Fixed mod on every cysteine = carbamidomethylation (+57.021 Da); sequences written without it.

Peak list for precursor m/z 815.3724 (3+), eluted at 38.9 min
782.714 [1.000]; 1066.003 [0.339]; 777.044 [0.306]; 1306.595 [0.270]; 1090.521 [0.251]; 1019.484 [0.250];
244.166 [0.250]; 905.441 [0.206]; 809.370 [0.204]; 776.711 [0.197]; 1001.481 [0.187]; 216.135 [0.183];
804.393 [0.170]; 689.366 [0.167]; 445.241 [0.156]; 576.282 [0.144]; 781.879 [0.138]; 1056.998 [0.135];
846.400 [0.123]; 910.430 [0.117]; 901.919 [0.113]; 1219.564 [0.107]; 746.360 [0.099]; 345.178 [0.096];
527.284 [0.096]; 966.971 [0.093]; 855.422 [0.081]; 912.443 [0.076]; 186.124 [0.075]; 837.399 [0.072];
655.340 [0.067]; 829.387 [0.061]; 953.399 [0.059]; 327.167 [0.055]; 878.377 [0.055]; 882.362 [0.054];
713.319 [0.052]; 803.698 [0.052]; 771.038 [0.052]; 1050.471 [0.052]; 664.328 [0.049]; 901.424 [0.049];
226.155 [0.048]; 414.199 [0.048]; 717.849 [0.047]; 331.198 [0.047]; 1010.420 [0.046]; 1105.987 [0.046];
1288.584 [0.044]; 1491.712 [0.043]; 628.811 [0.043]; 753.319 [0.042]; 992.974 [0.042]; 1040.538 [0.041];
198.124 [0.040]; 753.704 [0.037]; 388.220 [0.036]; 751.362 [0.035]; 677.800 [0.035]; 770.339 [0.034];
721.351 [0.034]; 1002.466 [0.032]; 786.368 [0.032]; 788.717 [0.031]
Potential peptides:
1. SKES[+79.9663]LQEAGKSEANTDLMGGSPK (prob. 99%)
Precursor error: +0.6 ppm
Intensity explained: 87%
Protein match: Monocarboxylate transporter 1 (Slc16a1, G3IDS7)
Position in protein: 210-232
Taxon: Cricetulus griseus
Order not shown by the fragments: S1-K2, P22-K23
Ions assigned: 186.124 is internal GK; 198.124 is b(2)-H2O; 216.135 is b(2); 226.155 is y(2)-H2O; 244.166 is y(2); 327.167 is b(3)-H2O; 331.198 is y(3); 345.178 is b(3); 388.220 is y(4); 414.199 is b(4)-H3PO4; 445.241 is y(5); 527.284 is b(5)-H3PO4; 576.282 is y(6); 628.811 is b(12)-H3PO4^2+; 655.340 is b(6)-H3PO4; 664.328 is b(13)-H3PO4^2+; 677.800 is b(12)^2+; 689.366 is y(7); 713.319 is b(13)^2+; 717.849 is y(14)^2+; 721.351 is b(14)-H3PO4^2+; 746.360 is y(15)^2+; 753.319 is b(6); 770.339 is b(14)^2+; 781.879 is y(16)^2+; 782.714 is p-H3PO4^3+; 804.393 is y(8); 809.370 is p-H2O^3+; 829.387 is b(16)-H3PO4^2+; 837.399 is y(17)-H2O^2+; 846.400 is y(17)^2+; 855.422 is b(8)-H3PO4; 878.377 is b(16)^2+; 882.362 is b(7); 901.424 is y(18)-H2O^2+; 901.919 is y(18)-NH3^2+; 905.441 is y(9); 910.430 is y(18)^2+; 912.443 is b(9)-H3PO4; 953.399 is b(8); 966.971 is y(19)^2+; 1001.481 is y(10)-H2O; 1002.466 is y(10)-NH3; 1010.420 is b(9); 1019.484 is y(10); 1040.538 is b(10)-H3PO4; 1050.471 is y(20)^2+; 1066.003 is y(21)-H3PO4^2+; 1090.521 is y(11); 1105.987 is y(21)-H2O^2+; 1219.564 is y(12); 1288.584 is y(13)-H2O; 1306.595 is y(13); 1491.712 is y(15)

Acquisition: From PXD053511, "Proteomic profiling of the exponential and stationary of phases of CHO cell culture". The material is from Cricetulus griseus. Sample conditions: strain: CHO-K1GS (non-antibody producing); material: cell pellet; medium: CD FortiCHO with 4 mM L-glutamine; treatment: cycloheximide before harvest; dose: 100 µg/ml for 5 min; time: 96 h (exponential phase). The digesting enzyme was trypsin. Tandem mass spectra were obtained on Orbitrap Eclipse by means of HCD fragmentation.